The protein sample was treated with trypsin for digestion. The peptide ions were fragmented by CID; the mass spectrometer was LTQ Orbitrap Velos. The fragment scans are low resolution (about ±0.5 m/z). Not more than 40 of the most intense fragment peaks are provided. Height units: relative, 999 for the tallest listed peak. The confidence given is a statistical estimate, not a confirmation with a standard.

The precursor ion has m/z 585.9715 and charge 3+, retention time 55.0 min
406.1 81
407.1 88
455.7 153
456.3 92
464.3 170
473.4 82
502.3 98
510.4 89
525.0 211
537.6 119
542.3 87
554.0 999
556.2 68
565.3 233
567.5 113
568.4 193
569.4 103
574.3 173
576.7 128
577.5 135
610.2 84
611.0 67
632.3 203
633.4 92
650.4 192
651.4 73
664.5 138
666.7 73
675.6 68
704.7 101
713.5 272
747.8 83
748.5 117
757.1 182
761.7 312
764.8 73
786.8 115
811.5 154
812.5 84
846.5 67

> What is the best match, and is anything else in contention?
SFNTSLPVVM(+15.99)VTGYPK
Confidence: confident

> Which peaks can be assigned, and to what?
y10++ 554.0, y14++ 761.7, y5 565.3, b6-H2O 632.3, b6 650.4, b14++ 757.1, y4 464.3, y7 811.5, y6 664.5, y13++ 704.7, y7 isotope 812.5, b9++ 473.4, b6 isotope 651.4, b13++ 675.6, b8 846.5

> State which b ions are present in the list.
b6, b8, b9, b13 and b14.

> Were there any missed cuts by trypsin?
No.

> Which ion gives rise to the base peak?
The signal at m/z 554.0 corresponds to y10++, namely the last 10 residues (PVVMVTGYPK), charge 2+.

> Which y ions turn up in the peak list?
y4, y5, y6, y7, y10, y13 and y14.